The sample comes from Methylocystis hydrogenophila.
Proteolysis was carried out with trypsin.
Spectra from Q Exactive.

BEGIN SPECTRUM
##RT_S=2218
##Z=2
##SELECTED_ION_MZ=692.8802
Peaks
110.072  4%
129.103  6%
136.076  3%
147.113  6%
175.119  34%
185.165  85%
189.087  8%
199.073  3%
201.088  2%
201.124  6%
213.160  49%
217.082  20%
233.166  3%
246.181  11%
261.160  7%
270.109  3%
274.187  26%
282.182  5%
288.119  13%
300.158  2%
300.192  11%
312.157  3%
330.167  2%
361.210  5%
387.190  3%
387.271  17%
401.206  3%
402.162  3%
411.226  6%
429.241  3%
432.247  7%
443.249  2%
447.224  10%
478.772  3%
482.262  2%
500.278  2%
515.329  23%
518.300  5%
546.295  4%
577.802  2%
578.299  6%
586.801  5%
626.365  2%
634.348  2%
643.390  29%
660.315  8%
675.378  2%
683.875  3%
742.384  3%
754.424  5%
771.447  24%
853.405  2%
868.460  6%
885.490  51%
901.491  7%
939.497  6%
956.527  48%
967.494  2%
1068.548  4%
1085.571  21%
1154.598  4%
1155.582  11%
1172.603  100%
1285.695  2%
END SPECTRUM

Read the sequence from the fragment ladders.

The precursor is at m/z 692.8802, its charge is 2+, and its neutral mass is 1383.746 Da.

y-ion ladder, read starting at the C-terminus, from H2O plus a proton (19.018):
y1 175.119: +156.101 = R
y2 274.187: +99.068 = V
y3 387.271: +113.084 = L/I
y4 515.329: +128.058 = Q
y5 643.390: +128.061 = Q
y6 771.447: +128.057 = Q
y7 885.490: +114.043 = N
y8 956.527: +71.037 = A
y9 1085.571: +129.044 = E
y10 1172.603: +87.032 = S
y11 1285.695: +113.092 = L/I
Intact peptide (MH+) less the final y ion: 99.06 = V

b ladder from the N-terminus, baseline proton = 1.007:
b2 213.160: +212.153 = a gap (could be L/I + V, in either order)
b3 300.192: +87.032 = S

The match is the peptide VLSEANQQQIVR. Its calculated mass is 1383.747 Da. Caveat: nothing in these steps tells L from I.

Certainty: 99%
Interpreted peaks:
* 175.12 = y1
* 185.17 = a2
* 189.09 = internal SE-CO
* 199.07 = internal SE-H2O
* 201.09 = internal EA
* 201.12 = internal LS
* 213.16 = b2
* 217.08 = internal SE
* 270.11 = internal SEA-H2O
* 274.19 = y2
* 282.18 = b3-H2O
* 288.12 = internal SEA
* 300.19 = b3
* 312.16 = internal LSE-H2O
* 330.17 = internal LSE
* 387.27 = y3
* 401.21 = internal LSEA
* 402.16 = internal SEAN
* 411.23 = b4-H2O
* 443.25 = y7 2+
* 478.77 = y8 2+
* 482.26 = b5-H2O
* 515.33 = y4
* 577.80 = y10-H2O 2+
* 586.80 = y10 2+
* 626.37 = y5-NH3
* 634.35 = y11-H2O 2+
* 643.39 = y5
* 683.88 = p-H2O 2+
* 754.42 = y6-NH3
* 771.45 = y6
* 853.41 = b8-NH3
* 868.46 = y7-NH3
* 885.49 = y7
* 939.50 = y8-NH3
* 956.53 = y8
* 1068.55 = y9-NH3
* 1085.57 = y9
* 1154.60 = y10-H2O
* 1155.58 = y10-NH3
* 1172.60 = y10
* 1285.70 = y11